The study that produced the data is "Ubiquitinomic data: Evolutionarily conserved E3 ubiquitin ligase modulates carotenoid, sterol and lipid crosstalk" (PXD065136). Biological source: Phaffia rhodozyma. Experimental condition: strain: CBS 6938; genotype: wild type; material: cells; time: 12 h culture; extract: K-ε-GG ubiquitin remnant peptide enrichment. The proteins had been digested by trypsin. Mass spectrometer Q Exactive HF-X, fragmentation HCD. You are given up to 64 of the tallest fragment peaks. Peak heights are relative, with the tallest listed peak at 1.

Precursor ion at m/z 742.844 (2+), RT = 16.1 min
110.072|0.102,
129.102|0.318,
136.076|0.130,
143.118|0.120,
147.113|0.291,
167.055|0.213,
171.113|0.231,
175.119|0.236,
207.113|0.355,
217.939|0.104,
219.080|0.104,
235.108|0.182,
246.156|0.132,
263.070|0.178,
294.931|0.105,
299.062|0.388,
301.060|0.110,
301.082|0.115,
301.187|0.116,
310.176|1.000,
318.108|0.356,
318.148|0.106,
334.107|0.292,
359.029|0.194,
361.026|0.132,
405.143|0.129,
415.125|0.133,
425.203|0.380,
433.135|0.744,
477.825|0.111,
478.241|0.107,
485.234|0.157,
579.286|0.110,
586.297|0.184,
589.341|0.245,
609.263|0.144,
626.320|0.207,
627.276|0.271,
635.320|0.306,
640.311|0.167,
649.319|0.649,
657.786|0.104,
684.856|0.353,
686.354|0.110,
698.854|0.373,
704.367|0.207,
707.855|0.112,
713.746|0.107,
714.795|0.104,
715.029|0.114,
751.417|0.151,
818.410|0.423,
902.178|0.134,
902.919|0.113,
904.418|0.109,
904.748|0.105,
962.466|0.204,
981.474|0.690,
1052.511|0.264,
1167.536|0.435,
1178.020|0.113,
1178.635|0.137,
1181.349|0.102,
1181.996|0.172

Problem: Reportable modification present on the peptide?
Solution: Yes - oxidation on M3 and a diglycine remnant of ubiquitin on K10.

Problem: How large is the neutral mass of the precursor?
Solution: Computed: 1483.673 Da. Method: (m/z − 1.00728) × 2.

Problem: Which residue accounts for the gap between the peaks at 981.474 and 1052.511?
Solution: A residue mass of 71.037, that of alanine (A), matches the observed gap of 71.037.

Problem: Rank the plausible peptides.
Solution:
#1 VAM(+15.99)DAYNDTK(+114.04)AR: high, 99%

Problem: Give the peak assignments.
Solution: imm Y = 136.076, a2 = 143.118, b2 = 171.113, y1 = 175.119, y2 = 246.156, b3 = 318.148, int. AM(+15.99)D = 334.107, int. AM(+15.99)DA = 405.143, y4 = 589.341, y10++ = 657.786, y5-H2O = 686.354, y5 = 704.367, y6 = 818.410, y7 = 981.474, y8 = 1052.511, y9 = 1167.536

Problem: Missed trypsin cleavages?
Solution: The peptide contains none.

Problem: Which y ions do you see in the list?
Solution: y1, y2, y4, y5, y6, y7, y8, y9 and y10.

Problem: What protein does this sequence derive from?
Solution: C-3 dehydrogenase (A0A0F7SF06), residues 140 to 151.

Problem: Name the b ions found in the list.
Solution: b2 and b3.